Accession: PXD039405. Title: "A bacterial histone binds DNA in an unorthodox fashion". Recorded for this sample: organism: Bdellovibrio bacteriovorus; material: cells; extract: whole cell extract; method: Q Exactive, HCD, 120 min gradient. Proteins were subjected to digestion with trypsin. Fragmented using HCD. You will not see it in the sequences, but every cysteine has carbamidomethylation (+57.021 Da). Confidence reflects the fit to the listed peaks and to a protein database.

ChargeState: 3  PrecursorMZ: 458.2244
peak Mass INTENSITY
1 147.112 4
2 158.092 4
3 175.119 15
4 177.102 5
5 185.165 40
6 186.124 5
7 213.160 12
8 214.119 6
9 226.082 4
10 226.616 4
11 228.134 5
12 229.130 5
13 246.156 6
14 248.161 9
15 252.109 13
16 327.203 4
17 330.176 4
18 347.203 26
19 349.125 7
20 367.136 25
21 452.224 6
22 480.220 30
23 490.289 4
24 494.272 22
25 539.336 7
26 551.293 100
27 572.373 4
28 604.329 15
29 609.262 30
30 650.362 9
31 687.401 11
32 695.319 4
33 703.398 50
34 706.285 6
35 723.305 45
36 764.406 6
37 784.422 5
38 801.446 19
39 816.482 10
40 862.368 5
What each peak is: y1 +R 175.119, y2 +A 246.156, y3 +T 347.203, y4 +F 494.272, y5 +G 551.293, y6 +V 650.362, y7 +N 764.406, b2 +HN 252.109, b3 +D 367.136, b4 +L 480.220, b5 +E 609.262, b6 +N 723.305, y1-NH3 158.092, y2-NH3 229.130, y3-NH3 330.176, b3-H2O 349.125, b6-NH3 706.285, b8-NH3 862.368, precursor-H2O+++ 452.224, NV-CO internal 186.124, NV internal 214.119
Peptide: HNDLENVGFTAR, 99%
Elemental formula: C58H89N19O20 | Mass error: -1.3 ppm | Species: Bdellovibrio bacteriovorus | Precursor neutral mass: 1371.651 Da | Residues the ladder does not order: H1-N2
Looks chimeric with: VIVNLETK, 2+, precursor 458.28. Ions: y1 147.112, b2 213.160, y2 248.161, y4 490.289, y5 604.329, y6 703.398, y7 816.482